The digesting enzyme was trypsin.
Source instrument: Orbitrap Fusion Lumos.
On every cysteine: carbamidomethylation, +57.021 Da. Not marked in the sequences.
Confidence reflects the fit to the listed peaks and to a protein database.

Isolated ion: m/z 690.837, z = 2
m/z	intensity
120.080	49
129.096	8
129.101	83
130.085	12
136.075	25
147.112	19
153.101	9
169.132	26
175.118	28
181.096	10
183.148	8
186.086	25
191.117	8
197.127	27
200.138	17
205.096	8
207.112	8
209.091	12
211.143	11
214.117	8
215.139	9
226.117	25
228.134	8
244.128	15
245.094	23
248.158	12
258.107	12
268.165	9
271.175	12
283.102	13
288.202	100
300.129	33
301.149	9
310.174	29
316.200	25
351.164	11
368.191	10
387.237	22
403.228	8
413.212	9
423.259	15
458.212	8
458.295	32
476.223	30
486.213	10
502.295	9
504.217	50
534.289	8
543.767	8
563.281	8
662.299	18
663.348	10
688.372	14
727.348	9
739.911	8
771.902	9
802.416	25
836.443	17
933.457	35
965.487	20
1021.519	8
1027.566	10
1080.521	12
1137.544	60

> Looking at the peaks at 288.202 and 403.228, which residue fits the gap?
Spacing 115.026 -> aspartate (D), residue mass 115.027.

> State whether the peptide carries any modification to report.
Modifications to report: none.

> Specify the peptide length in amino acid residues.
11 amino acid residues.

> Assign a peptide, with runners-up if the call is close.
DKGFMNWVDLR (0.99)

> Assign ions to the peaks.
y(1): 175.12
y(2): 288.20
y(3): 403.23
y(4): 502.30
y(5): 688.37
y(6): 802.42
y(7): 933.46
y(8): 1080.52
y(9): 1137.54
b(2): 244.13
b(3): 301.15
y(2)-17: 271.18
b(2)-18: 226.12
Imm-F: 120.08

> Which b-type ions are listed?
b2 and b3.

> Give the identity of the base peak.
m/z 288.202 corresponds to y(2), i.e. the last 2 residues (LR), charge 1+.

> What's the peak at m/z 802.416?
The peak at m/z 802.416 is assigned to y(6), which represents the last 6 residues (NWVDLR), charge 1+.